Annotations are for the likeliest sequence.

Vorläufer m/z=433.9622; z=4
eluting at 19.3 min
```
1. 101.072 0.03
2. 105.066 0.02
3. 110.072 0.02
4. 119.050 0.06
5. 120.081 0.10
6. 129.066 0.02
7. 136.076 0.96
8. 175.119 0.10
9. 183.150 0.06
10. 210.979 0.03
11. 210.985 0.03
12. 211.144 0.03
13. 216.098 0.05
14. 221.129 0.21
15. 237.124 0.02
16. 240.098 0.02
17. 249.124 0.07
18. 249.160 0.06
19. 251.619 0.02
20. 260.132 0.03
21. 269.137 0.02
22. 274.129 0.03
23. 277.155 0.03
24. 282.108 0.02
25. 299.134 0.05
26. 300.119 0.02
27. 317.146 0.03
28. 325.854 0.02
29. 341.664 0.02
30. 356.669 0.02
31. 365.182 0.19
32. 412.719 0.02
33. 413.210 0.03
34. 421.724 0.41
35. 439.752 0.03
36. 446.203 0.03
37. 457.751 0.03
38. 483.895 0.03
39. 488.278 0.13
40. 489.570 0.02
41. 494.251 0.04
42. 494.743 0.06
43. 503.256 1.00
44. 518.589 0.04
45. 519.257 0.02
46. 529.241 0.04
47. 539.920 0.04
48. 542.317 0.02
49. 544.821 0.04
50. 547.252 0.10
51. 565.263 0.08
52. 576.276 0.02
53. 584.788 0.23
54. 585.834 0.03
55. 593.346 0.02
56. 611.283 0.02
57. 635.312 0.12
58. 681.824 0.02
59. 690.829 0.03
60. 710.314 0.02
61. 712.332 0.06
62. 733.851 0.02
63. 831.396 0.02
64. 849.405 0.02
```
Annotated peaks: 175.119 y1 +R, 365.182 y5++, 421.724 y6++ +L, 503.256 y7++ +Y, 584.788 y8++ +Y, 635.312 y9++ +T, 249.124 b2 +TF, 565.263 b5 +SQT, 611.283 y4-NH3, 712.332 y5-NH3, 356.669 y5-NH3++, 412.719 y6-H2O++, 413.210 y6-NH3++, 494.251 y7-H2O++, 494.743 y7-NH3++, 576.276 y8-NH3++, 690.829 y10-NH3++, 733.851 y11-H2O++, 446.203 b4-H2O, 547.252 b5-H2O, 710.314 b6-H2O, 221.129 a2, 216.098 internal-SQ, 249.160 internal-YL-CO, 277.155 internal-YL, 299.134 internal-SQT-H2O, 317.146 internal-SQT, 101.072 Q immonium, 110.072 H immonium, 120.081 F immonium, 136.076 Y immonium
Proposed sequence: TFSQTYYLTC[+57.0215]HRR (prob. 0.99)
Mods: carbamidomethylation on C10; Calculated mass: 1731.8151 Da; Precursor neutral mass: 1731.820 Da; Residues the ladder does not order: T1-F2, S3-Q4, T9-R12

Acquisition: The sample analysed here came from Homo sapiens. U2OS cells expressing lysine-deficient tagged SUMO; SUMO conjugates purified, digested, SUMO-modified peptides enriched and analysed unfractionated and in fractions by nanoLC-MS/MS on a Q Exactive HF. Experimental condition: strain: U2OS; material: cells; method: Q Exactive HF; fraction: F6. Proteins were digested with trypsin. Precursor fragmentation: HCD.